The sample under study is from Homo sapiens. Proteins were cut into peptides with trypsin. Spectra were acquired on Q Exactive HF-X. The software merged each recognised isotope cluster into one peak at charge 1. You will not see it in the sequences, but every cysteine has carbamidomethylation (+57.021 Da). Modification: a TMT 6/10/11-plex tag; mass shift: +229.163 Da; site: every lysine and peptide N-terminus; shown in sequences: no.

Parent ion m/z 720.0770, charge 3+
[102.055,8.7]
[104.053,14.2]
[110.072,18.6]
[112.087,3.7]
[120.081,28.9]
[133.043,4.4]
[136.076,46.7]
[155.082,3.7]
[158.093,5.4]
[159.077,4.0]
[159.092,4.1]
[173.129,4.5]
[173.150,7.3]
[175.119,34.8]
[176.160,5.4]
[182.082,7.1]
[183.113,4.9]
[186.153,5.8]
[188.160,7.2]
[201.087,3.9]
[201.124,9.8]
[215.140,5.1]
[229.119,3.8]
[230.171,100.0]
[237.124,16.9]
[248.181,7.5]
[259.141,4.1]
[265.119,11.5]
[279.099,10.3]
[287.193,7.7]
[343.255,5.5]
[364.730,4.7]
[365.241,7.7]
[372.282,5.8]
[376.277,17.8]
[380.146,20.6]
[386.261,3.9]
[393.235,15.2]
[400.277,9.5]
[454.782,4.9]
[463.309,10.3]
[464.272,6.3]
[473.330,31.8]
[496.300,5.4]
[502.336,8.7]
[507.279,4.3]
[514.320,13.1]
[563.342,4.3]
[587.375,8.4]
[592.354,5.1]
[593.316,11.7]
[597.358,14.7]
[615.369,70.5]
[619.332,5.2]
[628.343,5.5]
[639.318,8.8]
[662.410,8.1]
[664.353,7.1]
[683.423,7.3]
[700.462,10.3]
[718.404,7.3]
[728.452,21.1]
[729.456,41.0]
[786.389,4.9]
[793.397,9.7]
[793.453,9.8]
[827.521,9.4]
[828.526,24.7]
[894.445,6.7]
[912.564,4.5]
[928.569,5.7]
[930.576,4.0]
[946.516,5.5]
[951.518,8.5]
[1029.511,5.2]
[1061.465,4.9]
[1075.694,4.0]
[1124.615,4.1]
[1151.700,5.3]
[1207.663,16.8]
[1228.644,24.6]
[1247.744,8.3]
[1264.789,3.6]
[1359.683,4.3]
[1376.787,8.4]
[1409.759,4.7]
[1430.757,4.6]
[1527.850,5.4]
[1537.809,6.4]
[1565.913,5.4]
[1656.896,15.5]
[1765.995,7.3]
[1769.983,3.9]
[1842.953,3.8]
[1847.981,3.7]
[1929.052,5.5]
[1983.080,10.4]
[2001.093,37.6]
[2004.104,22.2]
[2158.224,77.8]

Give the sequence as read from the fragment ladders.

Precursor record: m/z 720.0770 | charge 3+ | neutral mass 2157.209 Da.

The y series is read from the C-terminus and starts from water plus a proton (19.018):
y1 175.119: +156.101 = R
y(n) 502.336: +327.217 = an unresolved gap
y(n) 1151.700: +649.364 = an unresolved gap
y(n) 1264.789: +113.089 = L/I
y(n) 1565.913: +301.124 = possibly D + W
y(n) 1765.995: +200.082 = possibly A + E
Step from the last y ion to MH+: 392.22 = Y with the terminal +229.16

For the b series, read from the N-terminus and start from a proton (1.007):
b1 393.235: +392.228 = Y with the terminal +229.16
b2 464.272: +71.037 = A
b3 593.316: +129.044 = E
b4 664.353: +71.037 = A
b5 793.397: +129.044 = E
b6 894.445: +101.048 = T
b(n) 1527.850: +633.405 = an unresolved gap
b(n) 1656.896: +129.046 = E
b(n) 1769.983: +113.087 = L/I
How far from the last b ion to MH+ minus water? 370.22 = an unresolved gap

The complement of y 1151.700 lies 520.33 from b 1527.850: possibly K(+229.16) + Y
The complement of y 175.119 lies 214.12 from b 1769.983: possibly L/I + T

The steps fix YAEAETL[520.33]EL[214.12]R, where a mass stands for residues that they leave open. Read L as L or I.

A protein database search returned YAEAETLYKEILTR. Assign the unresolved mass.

Gap 520.33 -> YK(+229.16) (520.321)
Gap 214.12 -> LT (214.132)
Peptide mass: 2157.209 Da (calculated).

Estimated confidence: 99%
Peak assignments: 102.055: immonium E, 112.087: immonium R-17, 136.076: immonium Y, 158.093: y(1)-17, 175.119: y(1), 230.171: cleaved tag, 259.141: y(2)-17, 365.241: a(1), 393.235: b(1), 464.272: b(2), 502.336: y(4), 593.316: b(3), 664.353: b(4), 683.423: y(9)^2, 793.397: b(5), 894.445: b(6), 1151.700: y(7), 1264.789: y(8), 1527.850: b(9), 1565.913: y(11), 1656.896: b(10), 1765.995: y(13), 1769.983: b(11), 2158.224: precursor